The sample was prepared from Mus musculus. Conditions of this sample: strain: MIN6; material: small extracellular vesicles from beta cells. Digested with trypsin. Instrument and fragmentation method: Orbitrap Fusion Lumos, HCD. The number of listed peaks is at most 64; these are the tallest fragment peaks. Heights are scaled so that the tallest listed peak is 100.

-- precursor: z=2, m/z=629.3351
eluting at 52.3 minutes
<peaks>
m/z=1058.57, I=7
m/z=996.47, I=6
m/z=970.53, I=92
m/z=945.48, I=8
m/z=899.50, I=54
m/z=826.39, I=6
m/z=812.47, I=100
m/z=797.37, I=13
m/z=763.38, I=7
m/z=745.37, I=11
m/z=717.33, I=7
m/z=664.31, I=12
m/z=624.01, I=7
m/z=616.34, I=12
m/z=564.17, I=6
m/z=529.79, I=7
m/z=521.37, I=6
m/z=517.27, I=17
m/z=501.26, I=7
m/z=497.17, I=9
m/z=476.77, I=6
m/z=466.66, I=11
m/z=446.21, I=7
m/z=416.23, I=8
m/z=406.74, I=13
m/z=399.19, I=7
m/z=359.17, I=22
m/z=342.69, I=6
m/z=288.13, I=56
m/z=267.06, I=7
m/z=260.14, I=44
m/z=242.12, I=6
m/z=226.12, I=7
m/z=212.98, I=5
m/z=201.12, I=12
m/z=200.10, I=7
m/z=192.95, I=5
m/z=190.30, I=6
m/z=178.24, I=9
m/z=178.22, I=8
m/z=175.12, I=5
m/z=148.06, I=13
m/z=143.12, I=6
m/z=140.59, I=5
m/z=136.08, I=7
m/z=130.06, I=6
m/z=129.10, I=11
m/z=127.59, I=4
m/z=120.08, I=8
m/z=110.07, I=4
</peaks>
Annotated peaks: 175.12 y1 +R, 416.23 y4 +PGS, 517.27 y5 +T, 616.34 y6 +V, 812.47 y8 +PV, 406.74 y8++, 899.50 y9 +S, 970.53 y10 +A, 288.13 b2 +TW, 359.17 b3 +A, 446.21 b4 +S, 476.77 y10-H2O++, 260.14 a2, 201.12 internal VT, 242.12 internal PGS
Hits:
1. TWASPVVTPGSR	99%
Calculated mass: 1256.6513 Da
Share of listed intensity explained: 63%
Bond coverage: 7 of 11
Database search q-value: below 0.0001
Protein: Immunoglobulin superfamily member 1 (Igsf1, Q7TQA1)
Location: 764-775
Species: Mus musculus
Order not shown by the fragments: T1-W2, P5-V6, P9-S11